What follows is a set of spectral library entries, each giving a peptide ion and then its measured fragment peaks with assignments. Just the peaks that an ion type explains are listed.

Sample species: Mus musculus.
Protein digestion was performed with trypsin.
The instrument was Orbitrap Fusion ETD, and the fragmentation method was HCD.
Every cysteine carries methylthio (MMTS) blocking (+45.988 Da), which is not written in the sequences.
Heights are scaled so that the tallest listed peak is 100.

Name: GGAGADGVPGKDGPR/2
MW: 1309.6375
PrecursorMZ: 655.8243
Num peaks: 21
175.119 9 y1
186.087 21 b3
243.110 5 b4
286.150 7 a5
301.116 4 internal-GADG
314.146 4 b5
329.194 28 y3
363.698 9 y7++
411.161 6 b6-H2O
429.174 4 b6
483.221 5 b12-NH3++
557.271 7 a8
567.249 7 b8-H2O
585.265 4 b8
646.822 7 p-H2O++
647.326 7 p-H2O++ isotope
709.371 5 y7-NH3
726.391 100 y7
882.484 21 y9
997.511 16 y10
1068.544 7 y11
Reliability: 99%

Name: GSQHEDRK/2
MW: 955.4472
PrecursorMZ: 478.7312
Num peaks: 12
129.102 100 y1-H2O
130.086 40 y1-NH3
147.113 51 y1
303.214 17 y2
342.675 16 y5++
397.702 7 y6-H2O++
398.193 22 y6-NH3++
418.245 12 y3
450.218 13 y7++
469.725 9 p-H2O++
547.285 39 y4
684.343 56 y5
Reliability: 99%